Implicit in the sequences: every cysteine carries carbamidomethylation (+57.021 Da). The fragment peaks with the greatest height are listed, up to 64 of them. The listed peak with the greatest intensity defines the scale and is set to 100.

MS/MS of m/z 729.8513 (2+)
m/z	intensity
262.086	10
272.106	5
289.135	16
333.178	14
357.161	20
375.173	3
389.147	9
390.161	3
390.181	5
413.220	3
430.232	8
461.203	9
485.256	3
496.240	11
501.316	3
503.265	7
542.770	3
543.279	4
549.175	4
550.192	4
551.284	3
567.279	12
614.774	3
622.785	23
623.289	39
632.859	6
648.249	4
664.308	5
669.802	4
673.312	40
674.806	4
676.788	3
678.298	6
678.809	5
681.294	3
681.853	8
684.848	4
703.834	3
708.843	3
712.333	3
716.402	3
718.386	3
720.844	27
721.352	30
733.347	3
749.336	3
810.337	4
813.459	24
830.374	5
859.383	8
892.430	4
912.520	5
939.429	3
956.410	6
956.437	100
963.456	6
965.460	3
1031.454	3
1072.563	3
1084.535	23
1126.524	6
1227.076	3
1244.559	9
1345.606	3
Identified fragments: 333.18 y3 | 496.24 y4 | 567.28 y5 | 859.38 y7 | 956.44 y8 | 1084.54 y9 | 542.77 y9^2 | 1244.56 y10 | 622.79 y10^2 | 1345.61 y11 | 673.31 y11^2 | 375.17 b3 | 503.27 b4 | 892.43 b7 | 963.46 b8 | 1126.52 b9 | 664.31 y11-H2O^2 | 357.16 b3-H2O | 485.26 b4-H2O | 712.33 b6-NH3 | 720.84 precursor-H2O^2 | 262.09 internal TC | 289.14 internal CK | 390.18 internal TCK | 461.20 internal PEYA | 721.35 precursor-H2O^2 iso1
Candidates, best first:
1. LTCKPEYAYGEK 0.99
Modified residues: only the fixed ones
Chemical formula: C65H99N15O21S
Monoisotopic mass: 1457.6861 Da
Intensity explained: 66%
Bond coverage: 8 of 11
Source protein: peptidylprolyl isomerase (XAT740_LOCUS36695, A0A815PEA2)
Order taken from the database: E6-Y7, G10-K12

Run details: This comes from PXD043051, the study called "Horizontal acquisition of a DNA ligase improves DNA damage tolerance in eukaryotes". The sample is from Adineta vaga. Conditions of this sample: material: whole animal soluble protein extract. For digestion, trypsin was used. MS instrument: timsTOF Pro.